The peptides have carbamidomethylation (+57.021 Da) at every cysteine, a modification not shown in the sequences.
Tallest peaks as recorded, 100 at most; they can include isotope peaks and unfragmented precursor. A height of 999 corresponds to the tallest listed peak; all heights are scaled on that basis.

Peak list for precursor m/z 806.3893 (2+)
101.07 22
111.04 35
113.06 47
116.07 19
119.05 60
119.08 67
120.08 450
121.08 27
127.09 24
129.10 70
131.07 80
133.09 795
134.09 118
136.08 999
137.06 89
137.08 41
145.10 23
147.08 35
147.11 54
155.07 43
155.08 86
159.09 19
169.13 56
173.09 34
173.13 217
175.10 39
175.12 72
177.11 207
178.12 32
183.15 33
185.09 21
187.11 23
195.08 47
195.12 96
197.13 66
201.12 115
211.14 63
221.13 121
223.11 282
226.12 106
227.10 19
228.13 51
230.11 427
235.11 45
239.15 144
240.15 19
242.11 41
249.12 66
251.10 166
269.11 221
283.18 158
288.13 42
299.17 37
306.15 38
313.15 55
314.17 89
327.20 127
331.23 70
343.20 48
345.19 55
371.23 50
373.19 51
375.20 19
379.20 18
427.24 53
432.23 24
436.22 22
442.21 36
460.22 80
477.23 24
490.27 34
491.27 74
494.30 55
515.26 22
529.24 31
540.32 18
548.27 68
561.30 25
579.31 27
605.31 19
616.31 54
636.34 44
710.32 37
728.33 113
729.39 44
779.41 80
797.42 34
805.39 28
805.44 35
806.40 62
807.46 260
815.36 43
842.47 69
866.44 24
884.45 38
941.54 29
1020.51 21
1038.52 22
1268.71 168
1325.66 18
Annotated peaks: 269.11 y2 | 728.33 y7 | 815.36 y8 | 249.12 b2 | 306.15 b3 | 797.42 b8 | 884.45 b9 | 1038.52 b11 | 251.10 y2-H2O | 710.32 y7-H2O | 288.13 b3-H2O | 779.41 b8-H2O | 866.44 b9-H2O | 1020.51 b11-H2O | 1325.66 b14-H2O | 221.13 a2 | 226.12 PGA internal | 242.11 SPG internal | 313.15 SPGA internal | 373.19 PGAF internal | 379.20 PPPS internal | 460.22 PGAFS internal | 579.31 PPPSLS internal | 120.08 imm F | 136.08 imm Y | 121.08 imm F isotope | 137.08 imm Y isotope
Candidate: TFGPPPSLSPGAFSYS
Chance of being right: 0.90
Modifications: none
Formula: C76H106N16O23
Intensity explained: 34%
Bond coverage: 6 of 15
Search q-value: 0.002
Species: Mus musculus
Measured neutral mass: 1610.764 Da
Cleavage: one end was not made by the enzyme

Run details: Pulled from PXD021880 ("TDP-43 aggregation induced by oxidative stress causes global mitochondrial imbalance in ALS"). Taxonomy: Mus musculus. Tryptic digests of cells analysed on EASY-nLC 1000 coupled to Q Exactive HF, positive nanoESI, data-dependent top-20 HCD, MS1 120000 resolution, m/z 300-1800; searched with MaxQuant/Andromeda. Cleaved with trypsin. The mass spectrometer was Q Exactive HF. The peak lists were processed by MaxQuant, which moves fragments of known charge to their 1+ m/z.